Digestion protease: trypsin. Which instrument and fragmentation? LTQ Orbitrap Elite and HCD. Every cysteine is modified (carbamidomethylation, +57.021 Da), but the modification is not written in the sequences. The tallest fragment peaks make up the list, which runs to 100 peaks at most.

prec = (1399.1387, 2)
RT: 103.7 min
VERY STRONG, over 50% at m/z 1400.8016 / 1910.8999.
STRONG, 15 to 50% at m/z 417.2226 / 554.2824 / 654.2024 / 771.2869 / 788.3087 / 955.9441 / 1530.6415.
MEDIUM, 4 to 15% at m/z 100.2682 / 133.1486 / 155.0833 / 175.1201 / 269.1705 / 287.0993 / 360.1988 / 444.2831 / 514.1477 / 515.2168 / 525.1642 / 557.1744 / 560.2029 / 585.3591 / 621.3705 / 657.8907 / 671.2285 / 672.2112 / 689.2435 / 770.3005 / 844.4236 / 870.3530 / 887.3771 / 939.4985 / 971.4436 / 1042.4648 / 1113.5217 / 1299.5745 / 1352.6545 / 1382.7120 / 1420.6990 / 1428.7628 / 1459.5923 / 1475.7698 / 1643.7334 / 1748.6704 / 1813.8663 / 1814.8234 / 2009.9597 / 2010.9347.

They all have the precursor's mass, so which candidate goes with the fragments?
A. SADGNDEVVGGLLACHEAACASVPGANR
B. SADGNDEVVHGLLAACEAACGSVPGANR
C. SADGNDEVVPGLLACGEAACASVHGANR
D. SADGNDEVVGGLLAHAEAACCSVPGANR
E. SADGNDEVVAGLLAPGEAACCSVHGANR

Candidate C, SADGNDEVVPGLLACGEAACASVHGANR. Matching the b and y ions to the spectrum gives 10 for A, 10 for B, 19 for C, 10 for D and 11 for E.

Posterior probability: 0.99
Peak identities:
155.0833 internal PG
175.1201 y1
287.0993 internal DGN
360.1988 y3
417.2226 y4
554.2824 y5
560.2029 b6
671.2285 b7-H2O
672.2112 b7-NH3
689.2435 b7
770.3005 b8-H2O
771.2869 b8-NH3
788.3087 b8
870.3530 b9-NH3
887.3771 b9
955.9441 y19 2+
971.4436 y9
1042.4648 y10
1113.5217 y11
1299.5745 y13
1459.5923 y14
1530.6415 y15
1643.7334 y16
1813.8663 y18
1910.8999 y19
2009.9597 y20